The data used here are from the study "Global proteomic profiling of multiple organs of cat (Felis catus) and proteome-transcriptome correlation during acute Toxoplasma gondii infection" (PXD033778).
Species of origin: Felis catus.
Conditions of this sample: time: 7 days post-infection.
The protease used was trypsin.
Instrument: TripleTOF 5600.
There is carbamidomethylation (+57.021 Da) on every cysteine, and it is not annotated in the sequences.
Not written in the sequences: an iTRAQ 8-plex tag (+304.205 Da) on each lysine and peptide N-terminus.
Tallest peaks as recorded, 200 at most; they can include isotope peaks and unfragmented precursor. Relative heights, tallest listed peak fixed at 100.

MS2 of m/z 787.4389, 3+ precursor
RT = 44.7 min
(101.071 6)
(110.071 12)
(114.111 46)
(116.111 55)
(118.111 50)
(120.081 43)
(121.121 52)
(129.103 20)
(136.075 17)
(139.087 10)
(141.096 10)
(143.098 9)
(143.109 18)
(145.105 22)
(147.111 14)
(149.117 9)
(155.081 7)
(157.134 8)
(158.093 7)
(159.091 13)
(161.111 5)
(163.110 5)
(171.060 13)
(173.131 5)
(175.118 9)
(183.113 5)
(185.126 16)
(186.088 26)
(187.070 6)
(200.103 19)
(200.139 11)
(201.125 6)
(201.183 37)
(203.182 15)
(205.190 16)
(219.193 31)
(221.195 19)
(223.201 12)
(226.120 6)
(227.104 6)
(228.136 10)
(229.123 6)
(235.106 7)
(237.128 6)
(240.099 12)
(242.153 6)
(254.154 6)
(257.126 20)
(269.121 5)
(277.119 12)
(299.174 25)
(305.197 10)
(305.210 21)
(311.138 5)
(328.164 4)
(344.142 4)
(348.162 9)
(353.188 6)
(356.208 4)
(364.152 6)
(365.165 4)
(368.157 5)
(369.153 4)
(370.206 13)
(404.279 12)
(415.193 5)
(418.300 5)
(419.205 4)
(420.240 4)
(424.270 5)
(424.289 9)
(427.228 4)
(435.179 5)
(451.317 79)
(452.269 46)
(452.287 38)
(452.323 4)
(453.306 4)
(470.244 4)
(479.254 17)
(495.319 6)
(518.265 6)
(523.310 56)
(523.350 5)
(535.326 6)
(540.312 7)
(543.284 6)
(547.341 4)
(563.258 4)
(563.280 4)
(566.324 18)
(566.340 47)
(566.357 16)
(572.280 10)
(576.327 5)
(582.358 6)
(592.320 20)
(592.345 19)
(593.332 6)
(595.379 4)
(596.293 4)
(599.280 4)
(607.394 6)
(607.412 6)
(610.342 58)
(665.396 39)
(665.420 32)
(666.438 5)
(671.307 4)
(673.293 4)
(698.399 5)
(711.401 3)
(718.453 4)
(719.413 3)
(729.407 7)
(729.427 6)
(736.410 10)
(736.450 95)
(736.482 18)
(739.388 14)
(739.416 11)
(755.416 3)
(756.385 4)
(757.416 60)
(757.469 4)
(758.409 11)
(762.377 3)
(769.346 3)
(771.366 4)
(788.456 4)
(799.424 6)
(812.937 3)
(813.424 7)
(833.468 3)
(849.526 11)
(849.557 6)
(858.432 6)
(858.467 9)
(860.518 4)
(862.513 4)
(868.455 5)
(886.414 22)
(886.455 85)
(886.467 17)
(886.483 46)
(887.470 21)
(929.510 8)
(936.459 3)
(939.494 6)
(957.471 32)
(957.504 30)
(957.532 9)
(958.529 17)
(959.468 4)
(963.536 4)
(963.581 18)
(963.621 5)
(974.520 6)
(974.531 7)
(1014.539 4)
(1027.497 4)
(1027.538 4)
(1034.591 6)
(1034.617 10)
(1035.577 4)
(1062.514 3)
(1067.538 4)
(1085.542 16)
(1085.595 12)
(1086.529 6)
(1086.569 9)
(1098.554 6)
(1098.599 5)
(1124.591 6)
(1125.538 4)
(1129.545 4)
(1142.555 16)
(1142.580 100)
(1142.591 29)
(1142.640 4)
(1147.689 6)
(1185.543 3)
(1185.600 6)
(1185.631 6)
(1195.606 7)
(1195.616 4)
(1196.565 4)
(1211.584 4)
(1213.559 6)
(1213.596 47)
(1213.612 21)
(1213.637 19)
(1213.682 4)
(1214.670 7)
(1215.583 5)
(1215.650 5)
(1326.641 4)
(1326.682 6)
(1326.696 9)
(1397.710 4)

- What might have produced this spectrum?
    FASFEAQGALANIAVDK: confident, 99%

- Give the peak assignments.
  m/z 101.071: imm(Q)
m/z 114.111: tag reporter
m/z 116.111: tag reporter
m/z 118.111: tag reporter
m/z 121.121: tag reporter
m/z 305.210: intact tag
m/z 328.164: internal AQGA
m/z 370.206: internal QGAL
m/z 424.289: a1
m/z 451.317: y1
m/z 452.287: b1
m/z 452.323: y1 isotope
m/z 495.319: a2
m/z 523.310: b2
m/z 566.340: y2
m/z 582.358: a3
m/z 592.345: b3-H2O
m/z 610.342: b3
m/z 665.420: y3
m/z 719.413: y4-NH3
m/z 729.407: y12-NH3++
m/z 729.427: a4
m/z 736.450: y4
m/z 739.416: b4-H2O
m/z 757.416: b4
m/z 849.526: y5
m/z 858.467: a5
m/z 868.455: b5-H2O
m/z 886.467: b5
m/z 939.494: b6-H2O
m/z 957.504: b6
m/z 963.581: y6
m/z 1034.617: y7
m/z 1067.538: b7-H2O
m/z 1085.542: b7
m/z 1125.538: b8-NH3
m/z 1142.580: b8
m/z 1147.689: y8
m/z 1195.606: b9-H2O
m/z 1196.565: b9-NH3
m/z 1213.612: b9
m/z 1326.696: b10
m/z 1397.710: b11